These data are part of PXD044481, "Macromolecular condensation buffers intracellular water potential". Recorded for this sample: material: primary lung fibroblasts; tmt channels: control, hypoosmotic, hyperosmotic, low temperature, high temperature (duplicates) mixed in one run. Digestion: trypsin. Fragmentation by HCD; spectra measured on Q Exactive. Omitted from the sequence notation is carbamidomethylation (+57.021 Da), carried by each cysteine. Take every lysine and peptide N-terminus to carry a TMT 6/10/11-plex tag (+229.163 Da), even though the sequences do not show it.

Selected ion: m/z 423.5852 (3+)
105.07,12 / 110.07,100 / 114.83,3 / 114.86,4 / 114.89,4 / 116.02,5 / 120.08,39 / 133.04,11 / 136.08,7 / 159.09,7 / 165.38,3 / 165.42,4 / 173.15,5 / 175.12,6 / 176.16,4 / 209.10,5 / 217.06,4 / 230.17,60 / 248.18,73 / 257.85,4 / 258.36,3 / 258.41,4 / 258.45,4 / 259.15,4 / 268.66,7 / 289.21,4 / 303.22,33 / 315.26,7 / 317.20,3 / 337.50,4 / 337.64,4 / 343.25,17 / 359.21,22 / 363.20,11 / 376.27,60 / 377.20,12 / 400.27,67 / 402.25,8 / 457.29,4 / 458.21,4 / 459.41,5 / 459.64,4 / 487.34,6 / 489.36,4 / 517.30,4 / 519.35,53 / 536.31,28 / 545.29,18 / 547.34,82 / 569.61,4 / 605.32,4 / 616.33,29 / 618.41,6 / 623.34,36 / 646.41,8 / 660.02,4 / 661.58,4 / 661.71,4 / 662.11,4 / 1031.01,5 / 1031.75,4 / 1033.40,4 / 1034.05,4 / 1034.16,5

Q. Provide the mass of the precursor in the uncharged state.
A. A neutral mass of 1267.734 Da follows from (m/z − 1.00728) × 3.

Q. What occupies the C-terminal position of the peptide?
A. Lysine (K)

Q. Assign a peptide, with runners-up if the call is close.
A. LGFVSCK - 0.98

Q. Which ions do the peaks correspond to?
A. 376.27 (y1), 536.31 (y2), 268.66 (y2(2+)), 623.34 (y3), 343.25 (b1), 400.27 (b2), 547.34 (b3), 646.41 (b4), 605.32 (y3-18), 315.26 (a1), 519.35 (a3), 618.41 (a4), 120.08 (immonium F), 133.04 (immonium C(cam)), 230.17 (whole tag)

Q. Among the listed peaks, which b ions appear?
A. b1, b2, b3 and b4.

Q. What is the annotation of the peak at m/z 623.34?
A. At m/z 623.34: y3, corresponding to the last 3 residues (SCK), charge 1+.